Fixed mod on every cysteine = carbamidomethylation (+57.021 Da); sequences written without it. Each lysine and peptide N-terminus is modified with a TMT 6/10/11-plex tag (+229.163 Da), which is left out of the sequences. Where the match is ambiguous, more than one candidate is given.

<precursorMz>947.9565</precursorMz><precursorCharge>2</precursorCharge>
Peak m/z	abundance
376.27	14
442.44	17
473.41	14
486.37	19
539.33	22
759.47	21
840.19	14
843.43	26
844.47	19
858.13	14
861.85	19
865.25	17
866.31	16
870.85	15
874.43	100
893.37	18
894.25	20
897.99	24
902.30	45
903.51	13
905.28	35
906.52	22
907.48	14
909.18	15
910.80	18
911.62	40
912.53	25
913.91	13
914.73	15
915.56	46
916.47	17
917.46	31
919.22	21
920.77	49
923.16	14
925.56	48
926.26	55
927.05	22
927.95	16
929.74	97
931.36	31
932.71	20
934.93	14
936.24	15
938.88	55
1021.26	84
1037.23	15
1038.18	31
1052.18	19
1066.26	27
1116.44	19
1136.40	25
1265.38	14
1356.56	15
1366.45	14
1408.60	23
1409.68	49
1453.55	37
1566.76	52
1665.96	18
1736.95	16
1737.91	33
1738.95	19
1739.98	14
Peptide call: VLSTEDYTTCFSSR
Assignment confidence: confident, 99%
Other candidates: none close
Elemental formula: C78[13C]4H128N19[15N]O29S
Calculated monoisotopic mass: 1893.8981 Da
Cleavages seen: 6 of 13
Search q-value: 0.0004
Species: Homo sapiens
Neutral mass: 1893.898 Da
Order not fixed by the main ion series: Y7-R14
Annotation: b5 759.47, b6 874.43, parent-H2O++ 938.88, y8 1021.26, y9 1136.40, y10 1265.38, y11 1366.45, y12 1453.55, y13 1566.76

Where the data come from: The sample was obtained from Homo sapiens. Sample details: run type: fraction series; material: hiPSC-derived pancreatic endocrine cells and adult pancreatic islets (mixed in TMT pool); extract: basic pH reversed-phase peptide fraction. Enzyme: trypsin. Run on Orbitrap Fusion, fragmented with CID. Fragment tolerance: 0.5 m/z.